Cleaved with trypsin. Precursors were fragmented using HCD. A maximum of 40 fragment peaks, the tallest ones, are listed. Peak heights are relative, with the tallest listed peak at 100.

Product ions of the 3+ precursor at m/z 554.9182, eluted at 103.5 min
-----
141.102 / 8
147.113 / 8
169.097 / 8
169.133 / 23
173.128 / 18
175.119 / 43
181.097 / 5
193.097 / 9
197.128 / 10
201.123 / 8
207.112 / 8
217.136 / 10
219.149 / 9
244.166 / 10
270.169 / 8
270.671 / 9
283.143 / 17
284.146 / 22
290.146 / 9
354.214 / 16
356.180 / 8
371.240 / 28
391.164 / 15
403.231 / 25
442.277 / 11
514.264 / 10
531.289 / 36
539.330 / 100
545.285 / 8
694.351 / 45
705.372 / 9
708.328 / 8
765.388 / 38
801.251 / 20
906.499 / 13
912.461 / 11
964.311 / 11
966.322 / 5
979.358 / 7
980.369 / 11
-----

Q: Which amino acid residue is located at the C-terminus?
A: Arginine, R.

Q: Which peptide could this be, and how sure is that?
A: AGNEESYFAYQLDR
Estimated confidence: very strong

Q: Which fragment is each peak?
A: {"175.119": "y1", "290.146": "y2", "403.231": "y3", "514.264": "y4-NH3", "531.289": "y4", "694.351": "y5", "765.388": "y6", "912.461": "y7"}

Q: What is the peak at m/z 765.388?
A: The ion y6 accounts for m/z 765.388: the last 6 residues (AYQLDR), charge 1+.

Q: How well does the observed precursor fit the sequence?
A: The error is +0.4 ppm, given a calculated m/z of 554.9180.

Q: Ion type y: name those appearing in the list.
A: y1, y2, y3, y4, y5, y6 and y7.